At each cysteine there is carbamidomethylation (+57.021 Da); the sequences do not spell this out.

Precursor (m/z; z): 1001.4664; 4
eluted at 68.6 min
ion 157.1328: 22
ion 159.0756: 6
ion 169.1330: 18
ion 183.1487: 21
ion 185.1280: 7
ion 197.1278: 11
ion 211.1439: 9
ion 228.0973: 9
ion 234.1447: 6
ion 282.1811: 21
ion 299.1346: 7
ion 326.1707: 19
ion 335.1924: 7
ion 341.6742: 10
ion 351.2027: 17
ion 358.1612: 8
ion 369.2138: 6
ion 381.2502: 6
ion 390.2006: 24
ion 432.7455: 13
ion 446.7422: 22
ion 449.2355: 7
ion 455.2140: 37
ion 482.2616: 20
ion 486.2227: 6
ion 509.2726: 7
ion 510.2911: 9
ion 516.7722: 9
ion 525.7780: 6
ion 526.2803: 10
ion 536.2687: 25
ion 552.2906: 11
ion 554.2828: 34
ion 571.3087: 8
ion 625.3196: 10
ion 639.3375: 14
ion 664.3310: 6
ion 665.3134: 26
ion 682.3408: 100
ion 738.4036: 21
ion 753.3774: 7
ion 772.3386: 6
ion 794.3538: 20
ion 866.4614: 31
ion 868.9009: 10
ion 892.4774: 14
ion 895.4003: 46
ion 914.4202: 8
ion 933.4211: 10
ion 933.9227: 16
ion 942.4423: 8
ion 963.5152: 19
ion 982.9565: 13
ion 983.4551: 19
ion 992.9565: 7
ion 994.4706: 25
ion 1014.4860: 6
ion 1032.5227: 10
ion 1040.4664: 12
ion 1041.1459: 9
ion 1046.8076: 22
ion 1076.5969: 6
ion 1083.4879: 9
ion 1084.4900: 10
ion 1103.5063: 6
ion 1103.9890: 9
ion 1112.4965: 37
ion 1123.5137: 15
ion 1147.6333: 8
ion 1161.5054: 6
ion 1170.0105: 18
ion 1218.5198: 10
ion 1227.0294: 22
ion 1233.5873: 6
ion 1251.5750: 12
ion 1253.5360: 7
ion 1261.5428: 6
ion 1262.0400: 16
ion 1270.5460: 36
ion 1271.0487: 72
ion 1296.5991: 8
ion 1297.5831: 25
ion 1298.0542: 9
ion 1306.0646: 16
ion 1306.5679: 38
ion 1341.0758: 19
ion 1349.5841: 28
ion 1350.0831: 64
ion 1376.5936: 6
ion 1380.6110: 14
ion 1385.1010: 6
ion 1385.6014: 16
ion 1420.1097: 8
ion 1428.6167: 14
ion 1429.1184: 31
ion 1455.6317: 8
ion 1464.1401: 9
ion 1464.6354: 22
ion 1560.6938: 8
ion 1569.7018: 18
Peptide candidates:
1. ALPVEEVQPLASASASNDGSDVENNKEQEVTEESNTSK [99%]
Formula: C163H264N46O71; Monoisotopic mass: 4001.8462 Da; Error: -2.4 ppm; Bonds covered: 32 of 37; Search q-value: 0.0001; Neutral mass: 4001.836 Da; Stretches of unproven order: A1-L2, G19-S20, N24-K26, S37-K38
Peak identities: 234.1447 = y2, 335.1924 = y3, 449.2355 = y4, 536.2687 = y5, 665.3134 = y6, 794.3538 = y7, 895.4003 = y8, 994.4706 = y9, 1123.5137 = y10, 1251.5750 = y11, 1380.6110 = y12, 868.9009 = y15^2+, 933.4211 = y16^2+, 982.9565 = y17^2+, 1040.4664 = y18^2+, 1112.4965 = y20^2+, 1170.0105 = y21^2+, 1227.0294 = y22^2+, 1270.5460 = y23^2+, 1306.0646 = y24^2+, 1349.5841 = y25^2+, 1385.1010 = y26^2+, 1428.6167 = y27^2+, 1464.1401 = y28^2+, 185.1280 = b2, 282.1811 = b3, 381.2502 = b4, 510.2911 = b5, 639.3375 = b6, 738.4036 = b7, 866.4614 = b8, 963.5152 = b9, 1076.5969 = b10, 1147.6333 = b11, 1103.9890 = y20-NH3^2+, 1161.5054 = y21-NH3^2+, 1218.5198 = y22-NH3^2+, 1261.5428 = y23-H2O^2+, 1262.0400 = y23-NH3^2+, 1341.0758 = y25-NH3^2+, 1376.5936 = y26-NH3^2+, 1420.1097 = y27-NH3^2+, 1455.6317 = y28-NH3^2+, 1560.6938 = y30-NH3^2+, 157.1328 = a2, 159.0756 = int AS, 169.1330 = int PV-CO, 183.1487 = int LP-CO, 197.1278 = int PV, 211.1439 = int LP, 326.1707 = int PVE, 358.1612 = int VEE, 369.2138 = int PLAS, 455.2140 = int PVEE, 486.2227 = int EEVQ, 554.2828 = int PVEEV, 682.3408 = int PVEEVQ, 933.9227 = y16^2+ 13C, 983.4551 = y17^2+ 13C, 1271.0487 = y23^2+ 13C, 1306.5679 = y24^2+ 13C, 1350.0831 = y25^2+ 13C, 1385.6014 = y26^2+ 13C, 1429.1184 = y27^2+ 13C, 1464.6354 = y28^2+ 13C

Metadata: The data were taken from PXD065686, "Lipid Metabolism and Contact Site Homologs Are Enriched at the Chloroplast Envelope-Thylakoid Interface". The sample was sourced from Lathyrus oleraceus. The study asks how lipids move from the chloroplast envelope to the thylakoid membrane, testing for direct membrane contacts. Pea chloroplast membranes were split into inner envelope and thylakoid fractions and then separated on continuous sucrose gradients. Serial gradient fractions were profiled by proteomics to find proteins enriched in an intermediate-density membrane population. Recorded for this sample: material: chloroplast membrane fraction; extract: sucrose gradient membrane fraction, in-gel tryptic digest. Digestion of the proteins employed trypsin. Note that the instrument was Orbitrap Eclipse.